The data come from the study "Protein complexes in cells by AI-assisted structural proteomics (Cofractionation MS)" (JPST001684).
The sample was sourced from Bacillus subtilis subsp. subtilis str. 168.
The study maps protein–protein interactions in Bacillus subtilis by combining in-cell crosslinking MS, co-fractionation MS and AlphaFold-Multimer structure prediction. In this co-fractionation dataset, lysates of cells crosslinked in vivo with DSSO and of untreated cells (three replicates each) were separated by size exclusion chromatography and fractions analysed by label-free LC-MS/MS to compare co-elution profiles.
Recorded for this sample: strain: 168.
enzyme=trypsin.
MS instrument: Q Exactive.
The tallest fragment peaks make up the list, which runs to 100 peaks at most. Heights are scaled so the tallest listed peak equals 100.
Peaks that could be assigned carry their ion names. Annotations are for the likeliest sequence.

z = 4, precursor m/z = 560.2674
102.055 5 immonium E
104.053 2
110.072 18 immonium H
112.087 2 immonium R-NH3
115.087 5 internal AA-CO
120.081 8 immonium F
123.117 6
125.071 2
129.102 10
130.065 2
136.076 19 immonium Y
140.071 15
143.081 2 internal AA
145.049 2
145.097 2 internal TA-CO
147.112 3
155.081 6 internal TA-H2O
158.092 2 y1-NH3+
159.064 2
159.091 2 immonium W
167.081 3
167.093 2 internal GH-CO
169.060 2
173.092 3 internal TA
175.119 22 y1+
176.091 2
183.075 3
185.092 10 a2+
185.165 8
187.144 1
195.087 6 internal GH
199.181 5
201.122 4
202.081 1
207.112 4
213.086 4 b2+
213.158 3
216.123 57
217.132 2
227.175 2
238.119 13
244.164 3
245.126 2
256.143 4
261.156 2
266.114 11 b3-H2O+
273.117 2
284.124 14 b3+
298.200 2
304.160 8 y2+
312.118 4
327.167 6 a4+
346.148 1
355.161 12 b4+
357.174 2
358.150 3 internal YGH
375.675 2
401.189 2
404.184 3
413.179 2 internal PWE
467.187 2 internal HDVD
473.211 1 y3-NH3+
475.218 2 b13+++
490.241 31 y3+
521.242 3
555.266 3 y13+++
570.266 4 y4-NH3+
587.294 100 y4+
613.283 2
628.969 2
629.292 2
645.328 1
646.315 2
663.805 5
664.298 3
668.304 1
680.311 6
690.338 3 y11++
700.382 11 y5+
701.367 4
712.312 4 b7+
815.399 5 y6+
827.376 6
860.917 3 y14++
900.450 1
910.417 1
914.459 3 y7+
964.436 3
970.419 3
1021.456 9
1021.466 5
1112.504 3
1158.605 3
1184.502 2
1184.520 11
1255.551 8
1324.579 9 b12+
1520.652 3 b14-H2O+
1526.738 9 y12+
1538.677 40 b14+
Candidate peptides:
1. [Gln->pyro-Glu]-QTAAYGHFGRHDVDLPWER, 0.99
Modified residues: cyclisation to pyroglutamate on the N-terminus | Cleavages seen: 14 of 18 | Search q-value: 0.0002 | From protein: S-adenosylmethionine synthase (metK, P54419) | Residues: 368-386 | Species: Bacillus subtilis | Stretches of unproven order: Q1-T2, G9-D12